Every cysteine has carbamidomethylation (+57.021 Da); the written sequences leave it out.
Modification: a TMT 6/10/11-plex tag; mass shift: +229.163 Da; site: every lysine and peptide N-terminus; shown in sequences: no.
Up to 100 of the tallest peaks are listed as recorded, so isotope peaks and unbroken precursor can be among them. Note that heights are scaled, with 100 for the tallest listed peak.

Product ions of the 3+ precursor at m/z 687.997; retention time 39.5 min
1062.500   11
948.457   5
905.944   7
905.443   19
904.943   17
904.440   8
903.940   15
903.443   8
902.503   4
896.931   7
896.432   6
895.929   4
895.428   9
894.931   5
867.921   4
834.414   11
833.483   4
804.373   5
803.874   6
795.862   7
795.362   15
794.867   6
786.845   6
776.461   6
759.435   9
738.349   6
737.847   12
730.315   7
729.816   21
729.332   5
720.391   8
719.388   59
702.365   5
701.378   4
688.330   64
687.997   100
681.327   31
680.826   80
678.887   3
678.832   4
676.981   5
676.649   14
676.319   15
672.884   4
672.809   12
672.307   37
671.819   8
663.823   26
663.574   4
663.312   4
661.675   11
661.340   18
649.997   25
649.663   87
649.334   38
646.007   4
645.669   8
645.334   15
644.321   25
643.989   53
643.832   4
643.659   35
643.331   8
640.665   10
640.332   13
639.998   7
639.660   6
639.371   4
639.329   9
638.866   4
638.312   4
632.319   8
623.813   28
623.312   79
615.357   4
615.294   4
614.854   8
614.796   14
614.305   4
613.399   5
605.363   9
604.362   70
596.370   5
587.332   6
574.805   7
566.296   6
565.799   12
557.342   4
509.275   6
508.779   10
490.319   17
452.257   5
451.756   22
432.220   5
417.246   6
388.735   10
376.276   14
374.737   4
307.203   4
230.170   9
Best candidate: RNLYGS(ph)NNDDNNK
Conf.: firm
Formula: C76[13C]8H135N24[15N]2O32P
Monoisotopic mass: 2060.9682 Da
Share of listed intensity explained: 54%
Bond coverage: 10 of 12
From protein: ubiquitinyl hydrolase 1 (PF3D7_1408700, Q8IM09)
Location: 5236-5248
Species: Plasmodium falciparum
Matched peaks:
| m/z | ion |
|---|---|
| 687.997 | prec 3+ |
| 680.826 | b10-H3PO4 2+ |
| 623.312 | b9-H3PO4 2+ |
| 604.362 | y3 |
| 688.330 | prec 3+ iso1 |
| 719.388 | y4 |
| 672.307 | b9 2+ |
| 681.327 | b10-H3PO4 2+ iso1 |
| 623.813 | b9-H3PO4 2+ iso1 |
| 451.756 | b6-H3PO4 2+ |
| 729.816 | b10 2+ |
| 490.319 | y2 |
| 376.276 | y1 |
| 565.799 | b8-H3PO4 2+ |
| 737.847 | b11-H3PO4 2+ |
| 672.809 | b9 2+ iso1 |
| 834.414 | y5 |
| 1062.500 | y7 |
| 388.735 | b4 2+ |
| 508.779 | b7-H3PO4 2+ |
| 605.363 | y3 iso1 |
| 230.170 | whole tag |
| 759.435 | b4-NH3 |
| 720.391 | y4 iso1 |
| 730.315 | b10 2+ iso1 |
| 738.349 | b11-H3PO4 2+ iso1 |
| 794.867 | b12-H3PO4 2+ |
| 776.461 | b4 |
| 587.332 | y3-NH3 |
| 417.246 | b5 2+ |
| 566.296 | b8-H3PO4 2+ iso1 |
| 452.257 | b6-H3PO4 2+ iso1 |
| 702.365 | y4-NH3 |
| 613.399 | b3 |
| 596.370 | b3-NH3 |
| 948.457 | y6 |
| 701.378 | y4-H2O |
| 833.483 | b5 |
| 902.503 | b6-H3PO4 |
| 307.203 | b3 2+ |

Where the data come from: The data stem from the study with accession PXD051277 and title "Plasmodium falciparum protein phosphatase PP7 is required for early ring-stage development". This sample is of Plasmodium falciparum 3D7 origin. Conditions of this sample: strain: 3D7 DiCre PP7-HA:loxP; material: schizonts (saponin-lysed parasite pellet); medium: RPMI 1640 with Albumax II in human erythrocytes; extract: SMOAC phosphopeptide enrichment, basic reversed-phase fractionation; tmt channels: vehicle (DMSO) vs rapamycin-induced PP7 disruption, 5 each; fraction: fraction 4. The protease used was trypsin. Instrument = Orbitrap Eclipse; fragmentation = CID.